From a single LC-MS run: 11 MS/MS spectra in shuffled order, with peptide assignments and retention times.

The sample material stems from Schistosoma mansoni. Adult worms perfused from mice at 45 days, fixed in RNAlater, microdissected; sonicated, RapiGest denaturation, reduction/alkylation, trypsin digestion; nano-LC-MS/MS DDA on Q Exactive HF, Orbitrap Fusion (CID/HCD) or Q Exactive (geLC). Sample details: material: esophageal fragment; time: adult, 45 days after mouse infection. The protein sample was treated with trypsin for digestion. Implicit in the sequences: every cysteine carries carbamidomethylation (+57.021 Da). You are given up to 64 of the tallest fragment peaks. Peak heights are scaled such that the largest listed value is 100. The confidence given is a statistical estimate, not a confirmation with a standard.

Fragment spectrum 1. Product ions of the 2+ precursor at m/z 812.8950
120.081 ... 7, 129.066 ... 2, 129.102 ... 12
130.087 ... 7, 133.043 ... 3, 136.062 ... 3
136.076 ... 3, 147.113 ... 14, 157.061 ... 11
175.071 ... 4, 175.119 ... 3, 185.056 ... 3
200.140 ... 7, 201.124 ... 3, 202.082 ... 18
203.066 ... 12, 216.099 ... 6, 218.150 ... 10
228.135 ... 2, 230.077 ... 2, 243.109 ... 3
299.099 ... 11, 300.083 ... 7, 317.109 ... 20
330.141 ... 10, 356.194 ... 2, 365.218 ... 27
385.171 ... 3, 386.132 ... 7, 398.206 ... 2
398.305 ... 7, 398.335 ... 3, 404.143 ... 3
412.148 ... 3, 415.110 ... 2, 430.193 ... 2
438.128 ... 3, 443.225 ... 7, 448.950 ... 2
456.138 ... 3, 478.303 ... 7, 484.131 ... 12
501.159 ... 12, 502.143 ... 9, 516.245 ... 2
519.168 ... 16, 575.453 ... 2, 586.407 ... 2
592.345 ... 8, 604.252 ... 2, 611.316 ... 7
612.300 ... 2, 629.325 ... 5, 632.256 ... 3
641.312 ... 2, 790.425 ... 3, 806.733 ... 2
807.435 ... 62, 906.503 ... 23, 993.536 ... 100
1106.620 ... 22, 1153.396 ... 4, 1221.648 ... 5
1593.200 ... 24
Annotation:
ion	m/z
y1+ +K	147.113
y2+ +A	218.150
y3+ +F	365.218
y4+ +I	478.303
y5+ +N	592.345
y7+ +SQ	807.435
y8+ +V	906.503
y9+ +S	993.536
y10+ +I	1106.620
y11+ +D	1221.648
b2+ +SD	203.066
b3+ +N	317.109
b4+ +S	404.143
b5+ +D	519.168
b6+ +I	632.256
y1-H2O+	129.102
y1-NH3+	130.087
y2-H2O+	200.140
y2-NH3+	201.124
b2-H2O+	185.056
b3-H2O+	299.099
b3-NH3+	300.083
b4-H2O+	386.132
b5-H2O+	501.159
b5-NH3+	502.143
a2+	175.071
int NS	202.082
int SQ	216.099
int NI	228.135
int DN	230.077
int QN	243.109
int SQN	330.141
int QNI	356.194
int NSDI	430.193
int SQNI	443.225
immonium F	120.081
Possible sequences:
#1 SDNSDISVSQNIFAK (prob. 99%)
tR = 49.4 min

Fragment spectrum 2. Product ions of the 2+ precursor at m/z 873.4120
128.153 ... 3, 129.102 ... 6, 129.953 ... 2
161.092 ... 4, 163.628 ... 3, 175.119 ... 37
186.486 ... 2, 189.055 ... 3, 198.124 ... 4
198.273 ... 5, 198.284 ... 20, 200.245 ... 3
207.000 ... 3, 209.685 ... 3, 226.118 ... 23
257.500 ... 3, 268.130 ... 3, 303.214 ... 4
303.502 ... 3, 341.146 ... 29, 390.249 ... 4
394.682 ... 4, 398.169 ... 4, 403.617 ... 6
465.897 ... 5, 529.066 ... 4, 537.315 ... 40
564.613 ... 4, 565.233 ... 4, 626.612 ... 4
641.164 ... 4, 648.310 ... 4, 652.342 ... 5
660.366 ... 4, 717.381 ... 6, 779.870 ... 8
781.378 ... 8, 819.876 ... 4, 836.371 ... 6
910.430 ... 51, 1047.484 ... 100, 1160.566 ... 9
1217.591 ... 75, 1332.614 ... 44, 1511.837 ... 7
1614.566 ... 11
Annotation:
ion	m/z
y1+ +R	175.119
y2+ +K	303.214
y3+ +S	390.249
y4+ +F	537.315
y5+ +D	652.342
y6+ +E	781.378
y7+ +E	910.430
y8+ +H	1047.484
y9+ +L	1160.566
y10+ +G	1217.591
y11+ +D	1332.614
b3-H2O+	268.130
a2+	161.092
int PQ-CO	198.124
int PQ	226.118
int PQD	341.146
int PQDG	398.169
int PQDGLH	648.310
Possible sequences:
#1 TSPQDGLHEEDFSKR (prob. 99%)
tR = 28.2 min

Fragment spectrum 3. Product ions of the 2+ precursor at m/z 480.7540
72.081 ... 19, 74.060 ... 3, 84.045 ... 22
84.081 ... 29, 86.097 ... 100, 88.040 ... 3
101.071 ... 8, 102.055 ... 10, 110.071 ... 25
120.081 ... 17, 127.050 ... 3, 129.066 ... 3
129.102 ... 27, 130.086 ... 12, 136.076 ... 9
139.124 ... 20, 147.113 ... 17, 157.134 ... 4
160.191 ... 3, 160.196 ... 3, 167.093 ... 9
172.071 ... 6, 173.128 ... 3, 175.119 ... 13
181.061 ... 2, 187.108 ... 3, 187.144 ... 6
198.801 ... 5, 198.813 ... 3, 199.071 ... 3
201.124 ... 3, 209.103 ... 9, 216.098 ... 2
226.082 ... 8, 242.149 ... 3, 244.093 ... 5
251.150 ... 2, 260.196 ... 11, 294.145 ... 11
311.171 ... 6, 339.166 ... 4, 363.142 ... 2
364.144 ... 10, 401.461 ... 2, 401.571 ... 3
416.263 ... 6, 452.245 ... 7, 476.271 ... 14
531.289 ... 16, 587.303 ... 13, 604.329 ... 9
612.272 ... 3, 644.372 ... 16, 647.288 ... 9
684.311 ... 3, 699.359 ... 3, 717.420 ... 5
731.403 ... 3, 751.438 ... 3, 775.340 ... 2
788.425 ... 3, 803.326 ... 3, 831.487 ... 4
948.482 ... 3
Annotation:
ion	m/z
y1+ +K	147.113
y2+ +L	260.196
y4+ +SE	476.271
y5+ +Q	604.329
y6+ +I	717.420
b2+ +EN	244.093
y1-H2O+	129.102
y1-NH3+	130.086
y5-NH3+	587.303
b2-H2O+	226.082
b3-H2O+	339.166
a1+	102.055
a2+	216.098
immonium E-H2O	84.045
immonium K-NH3	84.081
immonium L/I	86.097
immonium Q	101.071
Possible sequences:
#1 ENIQSELK (prob. 99%)
Likely co-fragmented peptide: GNGSLDQLR (2+), giving b2+ 172.071, y1+ 175.119, y3+ 416.263, y4+ 531.289, y5+ 644.372, y6+ 731.403, y7+ 788.425
tR = 29.0 min

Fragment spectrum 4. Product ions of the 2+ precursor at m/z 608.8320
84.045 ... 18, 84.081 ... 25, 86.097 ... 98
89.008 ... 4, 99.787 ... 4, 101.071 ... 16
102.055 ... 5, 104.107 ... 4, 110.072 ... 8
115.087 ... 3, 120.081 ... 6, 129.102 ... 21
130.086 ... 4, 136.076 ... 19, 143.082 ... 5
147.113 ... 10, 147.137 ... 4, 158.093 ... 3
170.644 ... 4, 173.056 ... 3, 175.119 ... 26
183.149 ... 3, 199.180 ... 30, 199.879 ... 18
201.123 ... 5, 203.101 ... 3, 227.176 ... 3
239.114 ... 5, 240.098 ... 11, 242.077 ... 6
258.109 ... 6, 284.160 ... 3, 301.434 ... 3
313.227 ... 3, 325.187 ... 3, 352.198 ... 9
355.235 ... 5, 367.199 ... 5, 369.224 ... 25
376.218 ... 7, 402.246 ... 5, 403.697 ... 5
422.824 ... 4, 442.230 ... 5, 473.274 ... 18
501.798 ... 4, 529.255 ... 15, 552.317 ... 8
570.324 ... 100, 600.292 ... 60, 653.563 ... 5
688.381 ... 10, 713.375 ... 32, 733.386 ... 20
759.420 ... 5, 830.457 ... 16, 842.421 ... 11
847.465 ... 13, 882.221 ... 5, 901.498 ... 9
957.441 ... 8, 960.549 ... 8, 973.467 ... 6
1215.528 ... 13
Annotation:
ion	m/z
y1+ +K	147.113
y3+ +TQ	376.218
y4+ +P	473.274
y5+ +P	570.324
y6+ +Y	733.386
y6++	367.199
b2+ +II	227.176
b3+ +Q	355.235
y1-H2O+	129.102
y1-NH3+	130.086
y5-H2O+	552.317
y8-NH3+	973.467
a2+	199.180
int QE-H2O	240.098
int QE	258.109
immonium E-H2O	84.045
immonium K-NH3	84.081
immonium L/I	86.097
immonium Q	101.071
immonium E	102.055
immonium Y	136.076
Possible sequences:
#1 IIQEYPPTQK (prob. 99%)
Likely co-fragmented peptide: DGSDEIACPPR (2+), giving b2+ 173.056, y1+ 175.119, y3+ 369.224, y4+ 529.255, y5+ 600.292, y6+ 713.375, y7+ 842.421, y8+ 957.441
tR = 30.4 min

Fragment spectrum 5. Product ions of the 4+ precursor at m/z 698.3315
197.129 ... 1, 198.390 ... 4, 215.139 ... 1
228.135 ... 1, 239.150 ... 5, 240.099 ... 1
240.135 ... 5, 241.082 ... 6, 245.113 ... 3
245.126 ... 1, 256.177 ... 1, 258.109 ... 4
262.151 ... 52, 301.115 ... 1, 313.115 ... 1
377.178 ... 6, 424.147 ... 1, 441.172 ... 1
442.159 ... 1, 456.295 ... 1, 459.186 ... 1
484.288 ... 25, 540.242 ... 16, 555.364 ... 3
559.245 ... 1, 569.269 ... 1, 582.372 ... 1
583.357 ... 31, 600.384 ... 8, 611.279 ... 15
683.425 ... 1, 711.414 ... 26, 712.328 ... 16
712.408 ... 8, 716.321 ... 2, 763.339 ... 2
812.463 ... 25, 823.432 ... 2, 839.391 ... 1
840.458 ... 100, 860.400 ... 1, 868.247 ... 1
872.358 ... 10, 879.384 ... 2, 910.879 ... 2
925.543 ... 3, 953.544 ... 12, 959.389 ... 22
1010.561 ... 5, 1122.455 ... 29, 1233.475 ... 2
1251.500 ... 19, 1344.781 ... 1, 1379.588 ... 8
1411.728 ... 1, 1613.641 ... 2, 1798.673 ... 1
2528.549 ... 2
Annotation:
ion	m/z
y2+ +SR	262.151
y3+ +D	377.178
y4+ +Y	540.242
y5+ +A	611.279
y6+ +T	712.328
y7+ +C	872.358
y8+ +S	959.389
y9+ +Y	1122.455
y10+ +E	1251.500
y11+ +K	1379.588
b2+ +VR	256.177
b4+ +VE	484.288
b5+ +V	583.357
b6+ +Q	711.414
b7+ +E	840.458
b8+ +I	953.544
b9+ +G	1010.561
b13+	1411.728
y2-NH3+	245.126
y10-H2O+	1233.475
y16-NH3++	910.879
b2-NH3+	239.150
b7-NH3+	823.432
a4+	456.295
a5+	555.364
a6+	683.425
a7+	812.463
a8+	925.543
int VQ	228.135
int QE-H2O	240.099
int QE	258.109
int GDQ	301.115
Possible sequences:
#1 VRVEVQEIGTGDQKEYSCTAYDSR (prob. 99%)
tR = 38.6 min

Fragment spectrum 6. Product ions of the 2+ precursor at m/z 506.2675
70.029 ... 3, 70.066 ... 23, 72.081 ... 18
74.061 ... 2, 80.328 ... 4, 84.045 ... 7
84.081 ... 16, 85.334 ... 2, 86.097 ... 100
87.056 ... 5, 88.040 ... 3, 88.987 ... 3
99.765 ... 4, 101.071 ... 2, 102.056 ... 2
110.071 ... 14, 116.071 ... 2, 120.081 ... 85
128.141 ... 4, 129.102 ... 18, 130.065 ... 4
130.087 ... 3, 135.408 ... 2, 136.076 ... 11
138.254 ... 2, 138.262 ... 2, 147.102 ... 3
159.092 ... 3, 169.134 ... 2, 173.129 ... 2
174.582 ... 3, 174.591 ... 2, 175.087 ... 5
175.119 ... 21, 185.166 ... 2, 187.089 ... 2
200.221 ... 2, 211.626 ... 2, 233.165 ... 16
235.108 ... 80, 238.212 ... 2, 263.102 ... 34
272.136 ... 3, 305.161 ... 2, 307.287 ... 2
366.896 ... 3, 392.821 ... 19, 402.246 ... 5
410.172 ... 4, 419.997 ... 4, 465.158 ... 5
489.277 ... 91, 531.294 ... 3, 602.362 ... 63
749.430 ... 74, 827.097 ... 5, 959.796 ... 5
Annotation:
ion	m/z
y1+ +R	175.119
y3+ +LN	402.246
y4+ +S	489.277
y5+ +I	602.362
y6+ +F	749.430
b2+ +DF	263.102
b3+ +F	410.172
y2-NH3+	272.136
a1+	88.040
a2+	235.108
immonium L/I	86.097
immonium N	87.056
immonium F	120.081
Possible sequences:
#1 DFFISLNR (prob. 99%)
tR = 62.2 min

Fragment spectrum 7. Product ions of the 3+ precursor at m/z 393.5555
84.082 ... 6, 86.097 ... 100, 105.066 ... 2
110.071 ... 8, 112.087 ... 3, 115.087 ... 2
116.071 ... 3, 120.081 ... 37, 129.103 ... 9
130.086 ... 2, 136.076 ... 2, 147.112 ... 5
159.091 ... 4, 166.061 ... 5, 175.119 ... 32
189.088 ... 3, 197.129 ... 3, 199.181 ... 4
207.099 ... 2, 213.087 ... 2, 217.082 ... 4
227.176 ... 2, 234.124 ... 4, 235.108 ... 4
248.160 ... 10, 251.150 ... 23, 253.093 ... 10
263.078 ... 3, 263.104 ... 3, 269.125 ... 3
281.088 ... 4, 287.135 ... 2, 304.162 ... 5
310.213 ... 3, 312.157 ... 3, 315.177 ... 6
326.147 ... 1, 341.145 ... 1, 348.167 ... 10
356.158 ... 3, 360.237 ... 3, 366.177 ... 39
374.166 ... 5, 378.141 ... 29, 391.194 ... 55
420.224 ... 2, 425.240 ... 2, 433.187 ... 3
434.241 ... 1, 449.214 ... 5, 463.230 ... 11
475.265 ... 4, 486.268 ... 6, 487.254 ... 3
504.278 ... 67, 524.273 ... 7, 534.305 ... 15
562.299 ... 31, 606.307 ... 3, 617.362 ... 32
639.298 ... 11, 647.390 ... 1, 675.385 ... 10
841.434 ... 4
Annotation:
ion	m/z
y1+ +R	175.119
y2+ +E	304.162
y3+ +S	391.194
y4+ +L	504.278
y5+ +L	617.362
b2+ +IH	251.150
b3+ +D	366.177
b4+ +P	463.230
b5+ +V	562.299
b6+ +L	675.385
y2-NH3+	287.135
y3-NH3+	374.166
y4-H2O+	486.268
y4-NH3+	487.254
b3-H2O+	348.167
a5+	534.305
a6+	647.390
int SE-CO	189.088
int PV	197.129
int LL-CO	199.181
int DP	213.087
int SE	217.082
int LL	227.176
int HD	253.093
int PVL	310.213
int DPV	312.157
int DPVL	425.240
int HDPV	449.214
immonium L/I	86.097
immonium H	110.071
immonium R-NH3	112.087
Possible sequences:
#1 IHDPVLLSER (prob. 99%)
tR = 36.5 min

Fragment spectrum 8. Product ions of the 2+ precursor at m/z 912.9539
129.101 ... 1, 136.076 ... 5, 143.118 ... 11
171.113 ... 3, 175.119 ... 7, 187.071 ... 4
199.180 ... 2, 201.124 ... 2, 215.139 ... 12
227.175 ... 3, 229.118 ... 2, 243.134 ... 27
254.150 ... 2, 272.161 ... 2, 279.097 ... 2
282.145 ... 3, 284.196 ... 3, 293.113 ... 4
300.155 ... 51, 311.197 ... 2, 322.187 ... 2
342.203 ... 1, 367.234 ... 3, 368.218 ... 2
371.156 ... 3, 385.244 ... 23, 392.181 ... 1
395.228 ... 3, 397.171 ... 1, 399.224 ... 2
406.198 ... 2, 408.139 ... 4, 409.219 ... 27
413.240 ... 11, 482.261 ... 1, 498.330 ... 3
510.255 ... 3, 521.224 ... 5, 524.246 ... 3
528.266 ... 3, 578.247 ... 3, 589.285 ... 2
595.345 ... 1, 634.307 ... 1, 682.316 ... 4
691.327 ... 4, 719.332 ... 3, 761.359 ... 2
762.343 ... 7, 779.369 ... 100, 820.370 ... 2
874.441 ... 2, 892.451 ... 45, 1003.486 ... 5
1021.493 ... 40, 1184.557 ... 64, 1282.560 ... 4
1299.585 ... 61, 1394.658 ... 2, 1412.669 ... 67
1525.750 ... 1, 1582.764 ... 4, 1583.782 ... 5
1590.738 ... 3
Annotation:
ion	m/z
y1+ +R	175.119
y2+ +F	322.187
y3+ +S	409.219
y4+ +D	524.246
y6+ +SA	682.316
y7+ +P	779.369
y8+ +L	892.451
y9+ +E	1021.493
y10+ +Y	1184.557
y11+ +D	1299.585
y12+ +L	1412.669
y13+ +I	1525.750
y14+ +G	1582.764
b2+ +LE	243.134
b3+ +G	300.155
b4+ +I	413.240
y7-H2O+	761.359
y7-NH3+	762.343
y8-H2O+	874.441
y9-H2O+	1003.486
y11-NH3+	1282.560
y12-H2O+	1394.658
b3-H2O+	282.145
b4-H2O+	395.228
a2+	215.139
a3+	272.161
a4+	385.244
int GI-CO	143.118
int GI	171.113
int EG	187.071
int IL-CO	199.180
int LD-CO	201.124
int IL	227.175
int LD	229.118
int DY	279.097
int GIL	284.196
int YE	293.113
int ILD	342.203
int PSAD	371.156
int LDY	392.181
int GILD	399.224
int YEL	406.198
int DYE	408.139
int LDYE	521.224
immonium Y	136.076
Possible sequences:
#1 LEGILDYELPSADSFR (prob. 99%)
tR = 69.9 min

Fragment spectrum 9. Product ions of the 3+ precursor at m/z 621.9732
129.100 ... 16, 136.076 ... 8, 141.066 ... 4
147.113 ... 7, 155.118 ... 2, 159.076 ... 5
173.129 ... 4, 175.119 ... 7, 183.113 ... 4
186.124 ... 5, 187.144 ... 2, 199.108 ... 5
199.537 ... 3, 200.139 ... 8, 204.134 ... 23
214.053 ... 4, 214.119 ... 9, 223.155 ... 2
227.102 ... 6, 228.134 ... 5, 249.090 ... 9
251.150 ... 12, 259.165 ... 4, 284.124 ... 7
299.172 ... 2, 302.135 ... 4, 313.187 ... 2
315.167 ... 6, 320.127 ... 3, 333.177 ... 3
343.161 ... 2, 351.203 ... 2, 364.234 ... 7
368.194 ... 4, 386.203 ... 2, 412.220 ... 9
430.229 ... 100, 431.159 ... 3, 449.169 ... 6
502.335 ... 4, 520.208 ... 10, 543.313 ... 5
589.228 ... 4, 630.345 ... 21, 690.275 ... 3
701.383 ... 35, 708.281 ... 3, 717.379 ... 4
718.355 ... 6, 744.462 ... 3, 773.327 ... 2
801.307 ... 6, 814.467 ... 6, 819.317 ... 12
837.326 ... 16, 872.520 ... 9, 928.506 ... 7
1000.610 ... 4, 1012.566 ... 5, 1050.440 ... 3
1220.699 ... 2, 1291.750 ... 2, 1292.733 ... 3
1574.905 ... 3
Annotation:
ion	m/z
y1+ +K	147.113
y2+ +G	204.134
y3+ +E	333.177
y4+ +P	430.229
y5+ +I	543.313
y6+ +S	630.345
y7+ +A	701.383
y8+ +L	814.467
y9+ +N	928.506
b2+ +TM[Oxidation]	249.090
b3+ +A	320.127
b4+ +E	449.169
b5+ +A	520.208
b7+ +ST	708.281
b8+ +E	837.326
b10+ +VN	1050.440
y2-H2O+	186.124
y3-H2O+	315.167
y4-H2O+	412.220
b4-H2O+	431.159
b6-H2O+	589.228
b7-H2O+	690.275
b8-CH4SO+	773.327
b8-H2O+	819.317
int AS-H2O	141.066
int AS	159.076
int PE-CO	199.108
int NL-CO	200.139
int VN	214.119
int PE	227.102
int NL	228.134
int PEG	284.124
int NLA	299.172
int EVN	343.161
int NLAS	386.203
Possible sequences:
#1 TM[Oxidation]AEASTEVNLASIPEGK (prob. 99%)
tR = 45.7 min

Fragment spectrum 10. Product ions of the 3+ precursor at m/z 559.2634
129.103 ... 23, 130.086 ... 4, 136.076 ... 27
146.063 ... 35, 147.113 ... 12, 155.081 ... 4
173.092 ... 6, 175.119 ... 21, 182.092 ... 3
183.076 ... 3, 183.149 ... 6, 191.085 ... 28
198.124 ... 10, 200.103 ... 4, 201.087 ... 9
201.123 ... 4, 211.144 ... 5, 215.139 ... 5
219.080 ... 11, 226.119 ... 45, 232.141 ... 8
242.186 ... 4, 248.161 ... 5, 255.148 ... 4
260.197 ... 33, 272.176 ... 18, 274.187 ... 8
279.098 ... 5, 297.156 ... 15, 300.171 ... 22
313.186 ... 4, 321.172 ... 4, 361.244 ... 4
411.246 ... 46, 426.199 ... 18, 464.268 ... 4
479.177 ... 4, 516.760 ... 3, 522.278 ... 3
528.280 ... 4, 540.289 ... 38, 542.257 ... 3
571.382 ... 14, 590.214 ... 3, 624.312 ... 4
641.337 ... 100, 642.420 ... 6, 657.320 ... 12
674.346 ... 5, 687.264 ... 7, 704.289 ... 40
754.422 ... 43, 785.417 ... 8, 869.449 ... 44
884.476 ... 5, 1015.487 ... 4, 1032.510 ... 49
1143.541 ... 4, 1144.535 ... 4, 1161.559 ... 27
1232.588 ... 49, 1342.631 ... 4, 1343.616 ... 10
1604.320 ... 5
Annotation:
ion	m/z
y1+ +R	175.119
y2+ +V	274.187
y3+ +H	411.246
y4+ +E	540.289
y5+ +T	641.337
y5++	321.172
y6+ +I	754.422
y7+ +D	869.449
y8+ +Y	1032.510
y8++	516.760
y9+ +E	1161.559
y10+ +A	1232.588
b2+ +MS	219.080
y4-H2O+	522.278
y5-NH3+	624.312
y8-NH3+	1015.487
y9-H2O+	1143.541
y9-NH3+	1144.535
y11-H2O+	1342.631
y11-NH3+	1343.616
a2+	191.085
int AE-CO	173.092
int AE-H2O	183.076
int PQ-CO	198.124
int QA	200.103
int AE	201.087
int IT	215.139
int PQ	226.119
int YD	279.098
int PQA	297.156
int PQAE	426.199
int AEYD	479.177
int PQAEYD	704.289
immonium Y	136.076
Possible sequences:
#1 MSPQAEYDITEHVR (prob. 99%)
tR = 38.7 min

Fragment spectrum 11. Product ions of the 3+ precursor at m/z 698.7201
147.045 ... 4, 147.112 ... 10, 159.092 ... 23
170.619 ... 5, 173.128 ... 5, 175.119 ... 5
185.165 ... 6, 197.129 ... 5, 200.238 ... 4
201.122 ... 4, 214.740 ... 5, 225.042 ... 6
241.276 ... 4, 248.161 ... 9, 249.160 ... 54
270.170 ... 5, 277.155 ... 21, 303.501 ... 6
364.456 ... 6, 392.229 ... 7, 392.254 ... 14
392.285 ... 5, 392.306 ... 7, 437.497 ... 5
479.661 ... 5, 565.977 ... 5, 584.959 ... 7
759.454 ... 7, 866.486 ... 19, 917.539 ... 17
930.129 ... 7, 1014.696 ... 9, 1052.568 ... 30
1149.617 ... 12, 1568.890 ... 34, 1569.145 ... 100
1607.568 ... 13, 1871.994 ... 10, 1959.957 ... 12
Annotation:
ion	m/z
y1+ +K	147.112
y2+ +T	248.161
y6+	866.486
y7+ +W	1052.568
y8+ +P	1149.617
b2+ +YL	277.155
b6+	759.454
a2+	249.160
immonium W	159.092
Possible sequences:
#1 YLVLRNWPWWRLYTK (prob. 99%)
tR = 74.5 min